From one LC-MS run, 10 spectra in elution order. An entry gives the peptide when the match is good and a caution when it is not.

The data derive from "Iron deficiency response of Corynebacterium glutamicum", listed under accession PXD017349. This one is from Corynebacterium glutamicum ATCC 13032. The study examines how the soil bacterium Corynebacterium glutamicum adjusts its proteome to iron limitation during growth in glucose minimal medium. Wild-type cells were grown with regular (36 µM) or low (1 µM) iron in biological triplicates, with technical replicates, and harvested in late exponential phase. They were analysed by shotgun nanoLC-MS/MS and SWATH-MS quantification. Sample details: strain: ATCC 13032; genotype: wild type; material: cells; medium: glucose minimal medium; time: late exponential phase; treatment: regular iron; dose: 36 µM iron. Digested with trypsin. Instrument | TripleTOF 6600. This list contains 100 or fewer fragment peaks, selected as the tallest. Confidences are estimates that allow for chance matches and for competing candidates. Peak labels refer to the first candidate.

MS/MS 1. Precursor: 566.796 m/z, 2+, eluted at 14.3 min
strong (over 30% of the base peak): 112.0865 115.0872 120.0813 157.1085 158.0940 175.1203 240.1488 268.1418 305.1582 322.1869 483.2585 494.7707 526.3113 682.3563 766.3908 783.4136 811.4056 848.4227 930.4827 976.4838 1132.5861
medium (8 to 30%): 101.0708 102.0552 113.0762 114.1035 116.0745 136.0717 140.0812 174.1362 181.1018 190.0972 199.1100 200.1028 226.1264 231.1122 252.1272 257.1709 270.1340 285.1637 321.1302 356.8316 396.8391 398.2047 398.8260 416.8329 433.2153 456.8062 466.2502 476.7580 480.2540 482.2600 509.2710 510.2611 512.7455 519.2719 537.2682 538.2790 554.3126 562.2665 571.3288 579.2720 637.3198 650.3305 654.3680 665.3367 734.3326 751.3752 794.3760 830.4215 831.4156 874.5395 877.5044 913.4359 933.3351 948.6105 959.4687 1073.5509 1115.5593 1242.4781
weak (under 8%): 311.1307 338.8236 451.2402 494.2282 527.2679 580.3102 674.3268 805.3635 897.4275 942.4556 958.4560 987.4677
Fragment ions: 101.0708 imm(Q), 102.0552 imm(E), 112.0865 imm(R-NH3), 120.0813 imm(F), 157.1085 y1-H2O+, 158.0940 y1-NH3+, 175.1203 y1+, 200.1028 AQ internal, 257.1709 a2+, 268.1418 b2-NH3+, 285.1637 b2+, 305.1582 y2-NH3+, 322.1869 y2+, 398.2047 QPTA internal, 433.2153 y3-H2O+, 483.2585 b4+, 526.3113 a5+, 537.2682 b5-NH3+, 554.3126 b5+, 562.2665 y4-NH3+, 650.3305 y5+, 654.3680 a6+, 665.3367 b6-NH3+, 682.3563 b6+, 734.3326 y6-NH3+, 751.3752 y6+, 783.4136 a7+, 794.3760 b7-NH3+, 811.4056 b7+, 830.4215 y7-H2O+, 831.4156 y7-NH3+, 848.4227 y7+, 930.4827 a8+, 958.4560 b8+, 959.4687 y8-NH3+, 976.4838 y8+, 1132.5861 parent+
Putative peptide: RQPTAQEFR - high
Chemical formula: C48H77N17O15 | Bond coverage: 8 of 8 | From protein: Uncharacterized membrane protein (Cgl0832, Q8NS50) | Taxon: Corynebacterium glutamicum | Precursor neutral mass: 1131.577 Da | Order not fixed by the main ion series: none

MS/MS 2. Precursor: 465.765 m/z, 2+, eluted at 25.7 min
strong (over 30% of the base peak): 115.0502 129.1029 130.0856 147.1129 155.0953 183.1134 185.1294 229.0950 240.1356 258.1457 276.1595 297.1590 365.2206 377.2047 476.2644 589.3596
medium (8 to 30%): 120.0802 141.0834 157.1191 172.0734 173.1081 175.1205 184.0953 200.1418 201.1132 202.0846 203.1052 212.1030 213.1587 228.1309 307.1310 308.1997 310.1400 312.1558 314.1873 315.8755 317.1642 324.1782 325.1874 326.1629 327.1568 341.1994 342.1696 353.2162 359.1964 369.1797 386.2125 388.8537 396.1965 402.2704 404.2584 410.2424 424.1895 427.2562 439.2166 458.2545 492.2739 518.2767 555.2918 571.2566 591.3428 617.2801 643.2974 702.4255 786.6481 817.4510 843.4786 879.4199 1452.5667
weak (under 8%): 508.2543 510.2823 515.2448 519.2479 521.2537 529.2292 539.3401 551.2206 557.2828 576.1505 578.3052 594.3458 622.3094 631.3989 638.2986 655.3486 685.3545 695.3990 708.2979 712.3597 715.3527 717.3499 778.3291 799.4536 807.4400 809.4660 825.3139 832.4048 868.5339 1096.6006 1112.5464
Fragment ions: 115.0502 b2+, 129.1029 y1-H2O+, 130.0856 y1-NH3+, 147.1129 y1+, 229.0950 b3+, 258.1457 y2-H2O+, 276.1595 y2+, 359.1964 y3-H2O+, 377.2047 y3+, 458.2545 y4-H2O+, 476.2644 y4+, 589.3596 y5+, 799.4536 y7-NH3+
Putative peptide: GGNLIVTEK - high
Chemical formula: C40H71N11O14 | Bond coverage: 7 of 8 | From protein: Isoleucine--tRNA ligase (ileS, Q8NNP0) | Taxon: Corynebacterium glutamicum | Precursor neutral mass: 929.515 Da | Order not fixed by the main ion series: none

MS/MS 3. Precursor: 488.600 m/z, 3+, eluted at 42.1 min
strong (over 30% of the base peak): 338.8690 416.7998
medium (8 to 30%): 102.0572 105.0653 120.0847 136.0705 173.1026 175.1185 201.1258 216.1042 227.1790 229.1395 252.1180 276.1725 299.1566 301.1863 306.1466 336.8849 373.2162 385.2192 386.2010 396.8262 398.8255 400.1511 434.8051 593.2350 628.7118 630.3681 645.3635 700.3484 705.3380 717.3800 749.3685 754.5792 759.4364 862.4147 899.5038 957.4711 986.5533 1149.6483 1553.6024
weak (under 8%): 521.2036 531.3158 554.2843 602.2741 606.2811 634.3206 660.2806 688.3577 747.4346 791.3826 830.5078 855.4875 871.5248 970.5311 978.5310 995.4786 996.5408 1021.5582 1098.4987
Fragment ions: 531.3158 y4+, 645.3635 y5+, 871.5248 y7+, 986.5533 y8+
Putative peptide: VSQYDIINVREK - fairly high
Chemical formula: C64H106N18O21 | Bond coverage: 4 of 11 | From protein: Small ribosomal subunit protein uS4 (rpsD, Q8NSV4) | Taxon: Corynebacterium glutamicum | Precursor neutral mass: 1462.778 Da | Order not fixed by the main ion series: V1-Y4, V9-K12

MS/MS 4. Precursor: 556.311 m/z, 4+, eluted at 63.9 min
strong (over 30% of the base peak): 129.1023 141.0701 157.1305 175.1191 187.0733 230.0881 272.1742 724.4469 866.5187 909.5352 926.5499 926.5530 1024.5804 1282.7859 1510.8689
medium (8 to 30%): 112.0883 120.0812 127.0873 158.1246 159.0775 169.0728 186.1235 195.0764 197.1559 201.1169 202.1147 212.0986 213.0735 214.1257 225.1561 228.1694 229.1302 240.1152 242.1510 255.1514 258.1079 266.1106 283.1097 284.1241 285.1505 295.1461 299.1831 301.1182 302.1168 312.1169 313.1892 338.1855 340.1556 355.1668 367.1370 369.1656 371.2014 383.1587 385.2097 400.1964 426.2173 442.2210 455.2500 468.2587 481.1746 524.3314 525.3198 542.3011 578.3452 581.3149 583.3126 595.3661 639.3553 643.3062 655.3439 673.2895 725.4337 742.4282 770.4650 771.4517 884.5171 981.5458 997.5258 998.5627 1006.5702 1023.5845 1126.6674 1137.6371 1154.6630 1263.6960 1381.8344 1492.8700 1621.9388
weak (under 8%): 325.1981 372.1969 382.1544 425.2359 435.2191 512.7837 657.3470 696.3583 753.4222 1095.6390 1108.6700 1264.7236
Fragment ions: 112.0883 imm(R-NH3), 159.0775 a2+, 175.1191 y1+, 187.0733 b2+, 255.1514 y2-NH3+, 272.1742 y2+, 283.1097 b3-H2O+, 301.1182 b3+, 313.1892 ALQ internal, 383.1587 b4-NH3+, 512.7837 y9-NH3++, 524.3314 y4-NH3+, 724.4469 y6-NH3+, 909.5352 y8-NH3+, 926.5530 y8+, 1023.5845 y9-H2O+, 1024.5804 b19++, 1137.6371 y10-NH3+, 1154.6630 y10+, 1264.7236 y11-H2O+, 1282.7859 y11+, 1381.8344 y12+, 1492.8700 y13-H2O+, 1510.8689 y13+, 1621.9388 y14-NH3+
Putative peptide: ADNVALQEVKIDGQTVRIPR - fairly high
Chemical formula: C95H164N30O31 | Bond coverage: 9 of 19 | From protein: Large ribosomal subunit protein bL32 (rpmF, Q8NS11) | Taxon: Corynebacterium glutamicum | Precursor neutral mass: 2221.215 Da | Order not fixed by the main ion series: A1-D2, V4-Q7, I11-D12, G13-I18

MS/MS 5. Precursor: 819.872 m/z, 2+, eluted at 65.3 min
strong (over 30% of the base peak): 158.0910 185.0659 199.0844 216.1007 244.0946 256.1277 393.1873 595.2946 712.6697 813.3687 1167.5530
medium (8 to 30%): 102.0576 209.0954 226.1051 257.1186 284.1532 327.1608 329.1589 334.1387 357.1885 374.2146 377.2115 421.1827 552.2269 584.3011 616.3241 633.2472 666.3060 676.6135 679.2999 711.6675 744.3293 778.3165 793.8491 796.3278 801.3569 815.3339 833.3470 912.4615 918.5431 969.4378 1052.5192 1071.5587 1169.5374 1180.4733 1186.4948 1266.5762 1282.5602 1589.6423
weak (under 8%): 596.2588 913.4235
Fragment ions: 158.0910 y1-NH3+, 216.1007 a2+, 244.0946 b2+, 256.1277 PTG internal, 393.1873 y3+, 552.2269 b5-NH3+, 796.3278 y7-NH3+, 813.3687 y7+, 969.4378 y9+, 1167.5530 y11+, 1282.5602 y12+
Putative peptide: NEIDPTGVFASDMSR - fairly high
Chemical formula: C68H107N19O26S | Bond coverage: 6 of 14 | From protein: FAD/FMN-containing dehydrogenases (Cgl0190, Q8NTW2) | Taxon: Corynebacterium glutamicum | Precursor neutral mass: 1637.729 Da | Order not fixed by the main ion series: N1-E2, P5-T6, G7-V8, F9-D12, M13-R15

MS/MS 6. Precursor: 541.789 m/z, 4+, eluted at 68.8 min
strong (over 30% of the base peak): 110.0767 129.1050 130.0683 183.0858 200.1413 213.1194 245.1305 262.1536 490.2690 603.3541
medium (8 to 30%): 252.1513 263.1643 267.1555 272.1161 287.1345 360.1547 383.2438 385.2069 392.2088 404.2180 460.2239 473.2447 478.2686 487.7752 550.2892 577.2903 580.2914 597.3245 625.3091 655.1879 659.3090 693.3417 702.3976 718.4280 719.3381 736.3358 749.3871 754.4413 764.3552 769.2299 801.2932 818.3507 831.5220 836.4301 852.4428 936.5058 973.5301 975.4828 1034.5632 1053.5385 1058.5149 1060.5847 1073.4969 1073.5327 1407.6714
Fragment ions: 200.1413 a2+, 245.1305 y2-NH3+, 262.1536 y2+, 360.1547 y3-NH3+, 473.2447 y4-NH3+, 478.2686 y9-H2O++, 490.2690 y4+, 603.3541 y5+, 693.3417 b7+, 973.5301 y9+
Putative peptide: NLGVHGDAAKEVEAAVLLDSR - fairly high
Chemical formula: C92H154N28O32 | Bond coverage: 5 of 20 | From protein: 3-oxoacyl-(Acyl-carrier-protein) synthase (Cgl2495, Q8NMS0) | Taxon: Corynebacterium glutamicum | Precursor neutral mass: 2163.127 Da | Order not fixed by the main ion series: N1-D7, A8-V12, E13-V16, L18-D19, S20-R21

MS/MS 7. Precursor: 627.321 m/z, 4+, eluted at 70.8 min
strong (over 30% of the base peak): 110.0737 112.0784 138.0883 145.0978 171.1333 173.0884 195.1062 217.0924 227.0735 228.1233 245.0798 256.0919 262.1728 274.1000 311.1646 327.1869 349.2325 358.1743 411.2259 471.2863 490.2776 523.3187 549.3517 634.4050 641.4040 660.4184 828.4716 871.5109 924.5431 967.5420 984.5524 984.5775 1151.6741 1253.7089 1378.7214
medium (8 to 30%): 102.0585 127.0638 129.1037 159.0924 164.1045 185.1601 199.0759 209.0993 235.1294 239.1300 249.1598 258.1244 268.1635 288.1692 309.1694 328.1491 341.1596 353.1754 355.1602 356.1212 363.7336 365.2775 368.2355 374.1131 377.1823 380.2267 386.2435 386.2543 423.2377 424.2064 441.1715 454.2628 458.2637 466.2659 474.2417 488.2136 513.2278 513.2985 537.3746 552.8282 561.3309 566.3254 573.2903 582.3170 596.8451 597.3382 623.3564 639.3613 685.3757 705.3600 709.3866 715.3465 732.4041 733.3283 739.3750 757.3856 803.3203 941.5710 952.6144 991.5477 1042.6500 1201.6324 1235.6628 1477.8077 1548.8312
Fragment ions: 110.0737 imm(H), 256.0919 b3-H2O+, 274.1000 b3+, 355.1602 b4-H2O+, 490.2776 y4+, 561.3309 y10++, 596.8451 y11++, 705.3600 b21+++, 967.5420 y9-NH3+, 984.5775 y9+, 1378.7214 y13+, 1477.8077 y14+, 1548.8312 y15+
Putative peptide: DGTVVEDELAVADAHPLGARPFAR - fairly high
Chemical formula: C109H172N32O36 | Bond coverage: 9 of 23 | From protein: 2-methylcitrate dehydratase 2 (prpD2, Q8NSL3) | Taxon: Corynebacterium glutamicum | Precursor neutral mass: 2505.255 Da | Order not fixed by the main ion series: D1-T3, V4-L9, A12-D13, P16-R20, F22-R24

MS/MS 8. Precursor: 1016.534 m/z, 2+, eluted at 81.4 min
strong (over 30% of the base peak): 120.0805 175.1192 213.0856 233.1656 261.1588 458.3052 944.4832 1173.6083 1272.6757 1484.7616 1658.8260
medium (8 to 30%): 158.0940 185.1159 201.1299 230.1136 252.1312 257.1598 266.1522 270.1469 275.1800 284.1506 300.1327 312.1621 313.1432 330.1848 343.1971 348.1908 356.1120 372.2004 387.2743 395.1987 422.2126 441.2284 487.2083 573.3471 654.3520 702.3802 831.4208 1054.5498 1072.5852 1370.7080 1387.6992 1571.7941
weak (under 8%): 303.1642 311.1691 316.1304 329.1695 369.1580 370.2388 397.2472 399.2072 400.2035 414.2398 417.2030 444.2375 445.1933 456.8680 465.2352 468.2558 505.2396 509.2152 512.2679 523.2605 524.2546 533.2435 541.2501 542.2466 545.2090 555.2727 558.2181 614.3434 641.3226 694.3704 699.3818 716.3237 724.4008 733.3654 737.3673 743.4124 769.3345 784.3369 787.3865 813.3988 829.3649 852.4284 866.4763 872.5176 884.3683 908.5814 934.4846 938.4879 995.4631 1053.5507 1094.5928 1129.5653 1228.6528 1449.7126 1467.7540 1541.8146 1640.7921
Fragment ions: 120.0805 imm(F), 158.0940 y1-NH3+, 175.1192 y1+, 213.0856 PD internal, 230.1136 TQ internal, 233.1656 a2+, 257.1598 y2-NH3+, 261.1588 b2+, 343.1971 TQL internal, 348.1908 FLS internal, 370.2388 y3-NH3+, 387.2743 y3+, 458.3052 y4+, 694.3704 y12++, 702.3802 y6+, 813.3988 y7-H2O+, 831.4208 y7+, 1054.5498 y9-H2O+, 1173.6083 y10+, 1272.6757 y11+, 1387.6992 y12+, 1467.7540 y13-NH3+, 1484.7616 y13+, 1571.7941 y14+, 1640.7921 y15-H2O+, 1658.8260 y15+
Putative peptide: IFLSSPDVTQLEEDALVR - high
Chemical formula: C90H146N22O31 | Bond coverage: 12 of 17 | From protein: Predicted pyridoxal phosphate-dependent enzyme apparently involved in regulation of cell wall biogenesis (Cgl0348, Q8NTF9) | Taxon: Corynebacterium glutamicum | Precursor neutral mass: 2031.053 Da | Order not fixed by the main ion series: I1-F2, T9-L11, E13-D14, L16-V17

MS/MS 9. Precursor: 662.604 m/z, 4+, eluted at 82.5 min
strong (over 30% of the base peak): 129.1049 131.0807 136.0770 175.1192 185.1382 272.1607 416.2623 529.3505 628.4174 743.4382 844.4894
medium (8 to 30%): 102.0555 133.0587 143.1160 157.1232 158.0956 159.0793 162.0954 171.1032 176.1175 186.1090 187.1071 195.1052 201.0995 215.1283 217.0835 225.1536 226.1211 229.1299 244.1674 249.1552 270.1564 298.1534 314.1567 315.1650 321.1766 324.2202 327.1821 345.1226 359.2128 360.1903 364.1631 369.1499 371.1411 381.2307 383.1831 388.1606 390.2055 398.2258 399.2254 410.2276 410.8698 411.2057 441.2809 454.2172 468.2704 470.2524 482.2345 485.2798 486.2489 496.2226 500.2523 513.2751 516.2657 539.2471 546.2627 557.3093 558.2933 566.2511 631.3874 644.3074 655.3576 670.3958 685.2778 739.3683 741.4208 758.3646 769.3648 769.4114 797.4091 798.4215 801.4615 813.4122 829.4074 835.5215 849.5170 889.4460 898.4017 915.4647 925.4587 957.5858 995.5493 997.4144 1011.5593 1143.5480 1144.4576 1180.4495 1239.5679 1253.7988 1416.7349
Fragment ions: 102.0555 imm(E), 131.0807 a2+, 136.0770 imm(Y), 159.0793 b2+, 175.1192 y1+, 229.1299 y2-NH3+, 244.1674 a3+, 272.1607 b3+, 416.2623 y4+, 529.3505 y5+, 628.4174 y6+, 743.4382 y7+, 844.4894 y8+, 915.4647 b9+, 957.5858 y9+
Putative peptide: SALAELKSDNAQGELYLTDVLGIAR - fairly high
Chemical formula: C115H191N31O40 | Bond coverage: 10 of 24 | From protein: Bifunctional protein GlmU (glmU, Q8NRU8) | Taxon: Corynebacterium glutamicum | Precursor neutral mass: 2646.387 Da | Order not fixed by the main ion series: S1-A2, A4-D9, N10-Y16, G22-A24

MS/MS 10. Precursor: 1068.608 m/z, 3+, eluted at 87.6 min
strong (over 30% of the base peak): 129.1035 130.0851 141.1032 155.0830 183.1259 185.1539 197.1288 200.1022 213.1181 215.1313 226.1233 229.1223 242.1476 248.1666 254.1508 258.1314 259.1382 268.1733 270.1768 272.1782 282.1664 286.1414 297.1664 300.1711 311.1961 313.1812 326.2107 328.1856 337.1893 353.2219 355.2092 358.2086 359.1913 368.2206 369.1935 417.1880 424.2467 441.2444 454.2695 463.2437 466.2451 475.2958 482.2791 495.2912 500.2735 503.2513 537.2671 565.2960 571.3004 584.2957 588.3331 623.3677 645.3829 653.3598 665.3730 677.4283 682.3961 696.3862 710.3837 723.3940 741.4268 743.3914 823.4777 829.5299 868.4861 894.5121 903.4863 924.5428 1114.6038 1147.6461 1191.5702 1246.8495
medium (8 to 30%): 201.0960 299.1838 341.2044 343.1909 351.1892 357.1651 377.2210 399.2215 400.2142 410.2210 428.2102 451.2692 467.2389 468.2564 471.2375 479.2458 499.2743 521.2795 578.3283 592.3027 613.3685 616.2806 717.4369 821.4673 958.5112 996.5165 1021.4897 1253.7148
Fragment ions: 129.1035 y1-H2O+, 130.0851 y1-NH3+, 272.1782 a2+, 300.1711 b2+, 358.2086 y3-H2O+, 359.1913 y3-NH3+, 475.2958 y4+, 613.3685 b5+, 645.3829 y6+, 653.3598 b13-NH3++, 829.5299 y8+
Putative peptide: IWVLTPGIGKEGALAPGVISESAQLAGLVQTK - low
Precursor neutral mass: 3202.802 Da